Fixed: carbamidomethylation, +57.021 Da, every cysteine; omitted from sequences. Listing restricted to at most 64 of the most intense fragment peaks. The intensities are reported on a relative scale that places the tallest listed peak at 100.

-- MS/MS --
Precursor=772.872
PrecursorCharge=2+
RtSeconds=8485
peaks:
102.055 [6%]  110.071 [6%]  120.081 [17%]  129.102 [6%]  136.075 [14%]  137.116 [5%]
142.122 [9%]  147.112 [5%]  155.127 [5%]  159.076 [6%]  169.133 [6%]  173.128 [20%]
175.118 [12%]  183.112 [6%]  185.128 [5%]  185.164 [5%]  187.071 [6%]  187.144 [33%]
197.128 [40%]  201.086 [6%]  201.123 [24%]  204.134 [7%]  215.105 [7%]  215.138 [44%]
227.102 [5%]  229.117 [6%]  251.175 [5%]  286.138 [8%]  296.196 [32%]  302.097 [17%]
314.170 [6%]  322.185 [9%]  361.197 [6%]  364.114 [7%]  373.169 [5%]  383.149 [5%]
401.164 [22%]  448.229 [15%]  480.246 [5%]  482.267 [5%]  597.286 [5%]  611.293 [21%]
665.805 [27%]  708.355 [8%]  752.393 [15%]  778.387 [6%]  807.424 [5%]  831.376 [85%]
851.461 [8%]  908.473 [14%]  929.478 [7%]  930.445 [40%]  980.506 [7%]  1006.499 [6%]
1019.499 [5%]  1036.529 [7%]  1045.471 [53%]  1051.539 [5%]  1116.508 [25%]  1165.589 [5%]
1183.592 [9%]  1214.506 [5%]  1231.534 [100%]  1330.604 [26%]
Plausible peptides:
1. LTVN[Deamidated]ADVGYYSWR [confident]
Modified residues: deamidation on N4
Chemical formula: C71H101N17O22
Theoretical neutral mass: 1543.7307 Da
Bonds covered: 10 of 12
Source protein: START domain-containing protein 10 (STARD10, Q9Y365)
Matched peaks: 136.075 imm Y, 159.076 int. N[Deamidated]A-28, 173.128 int. TV-28, 175.118 y1, 183.112 int. TV-18, 187.071 int. N[Deamidated]A, 187.144 a2, 197.128 b2-18, 201.123 int. TV, 215.138 b2, 286.138 int. VN[Deamidated]A, 296.196 b3-18, 302.097 int. N[Deamidated]AD, 361.197 y2, 401.164 int. VN[Deamidated]AD, 448.229 y3, 597.286 b6-18, 611.293 y4, 665.805 y11^2, 831.376 y6, 930.445 y7, 1045.471 y8, 1116.508 y9, 1214.506 y10-17, 1231.534 y10, 1330.604 y11

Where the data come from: The sample originates from Homo sapiens. The peptides come from proteins digested with trypsin. Fragmentation mode: HCD.